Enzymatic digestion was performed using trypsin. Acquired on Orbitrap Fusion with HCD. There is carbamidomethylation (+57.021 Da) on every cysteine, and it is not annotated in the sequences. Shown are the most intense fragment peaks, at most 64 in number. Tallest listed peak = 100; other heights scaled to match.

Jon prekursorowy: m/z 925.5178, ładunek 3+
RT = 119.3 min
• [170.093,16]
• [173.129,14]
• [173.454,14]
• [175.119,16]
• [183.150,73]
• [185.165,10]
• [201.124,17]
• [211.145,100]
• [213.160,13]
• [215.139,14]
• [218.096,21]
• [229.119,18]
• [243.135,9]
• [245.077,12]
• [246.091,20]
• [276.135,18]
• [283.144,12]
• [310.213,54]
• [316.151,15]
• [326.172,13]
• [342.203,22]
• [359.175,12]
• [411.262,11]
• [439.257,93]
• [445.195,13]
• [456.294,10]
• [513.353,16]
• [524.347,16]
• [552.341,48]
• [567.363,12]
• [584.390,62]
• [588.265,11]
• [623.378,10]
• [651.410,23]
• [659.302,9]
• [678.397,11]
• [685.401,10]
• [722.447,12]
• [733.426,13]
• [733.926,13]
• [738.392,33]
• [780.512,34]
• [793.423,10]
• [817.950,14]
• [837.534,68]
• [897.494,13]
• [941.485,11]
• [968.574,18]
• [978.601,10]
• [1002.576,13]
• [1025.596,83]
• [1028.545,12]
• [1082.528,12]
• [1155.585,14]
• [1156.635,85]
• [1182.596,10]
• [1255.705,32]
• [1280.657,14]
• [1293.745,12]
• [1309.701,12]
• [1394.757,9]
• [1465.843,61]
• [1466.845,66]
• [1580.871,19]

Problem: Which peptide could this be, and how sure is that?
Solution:
1. PLVEIVATGTGGVDPLVMGMGPVPAIRK: near certain

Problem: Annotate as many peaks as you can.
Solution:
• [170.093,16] ?
• [173.129,14] ?
• [173.454,14] ?
• [175.119,16] ?
• [183.150,73] a2
• [185.165,10] internal LV-CO
• [201.124,17] internal VE-CO
• [211.145,100] b2
• [213.160,13] internal LV
• [215.139,14] internal EI-CO
• [218.096,21] ?
• [229.119,18] internal VE
• [243.135,9] internal EI
• [245.077,12] ?
• [246.091,20] internal GMG
• [276.135,18] ?
• [283.144,12] ?
• [310.213,54] b3
• [316.151,15] ?
• [326.172,13] internal DPL
• [342.203,22] internal LVE
• [359.175,12] ?
• [411.262,11] a4
• [439.257,93] b4
• [445.195,13] ?
• [456.294,10] ?
• [513.353,16] ?
• [524.347,16] a5
• [552.341,48] b5
• [567.363,12] y5-NH3
• [584.390,62] y5
• [588.265,11] ?
• [623.378,10] ?
• [651.410,23] b6
• [659.302,9] ?
• [678.397,11] ?
• [685.401,10] ?
• [722.447,12] b7
• [733.426,13] y14(2+)
• [733.926,13] y14(2+) M+1
• [738.392,33] ?
• [780.512,34] y7
• [793.423,10] ?
• [817.950,14] ?
• [837.534,68] y8
• [897.494,13] y18(2+)
• [941.485,11] ?
• [968.574,18] y9
• [978.601,10] ?
• [1002.576,13] ?
• [1025.596,83] y10
• [1028.545,12] ?
• [1082.528,12] ?
• [1155.585,14] ?
• [1156.635,85] y11
• [1182.596,10] ?
• [1255.705,32] y12
• [1280.657,14] ?
• [1293.745,12] ?
• [1309.701,12] b14
• [1394.757,9] ?
• [1465.843,61] y14
• [1466.845,66] y14 M+1
• [1580.871,19] y15

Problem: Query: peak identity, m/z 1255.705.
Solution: m/z 1255.705 is y12: the last 12 residues (VMGMGPVPAIRK), charge 1+.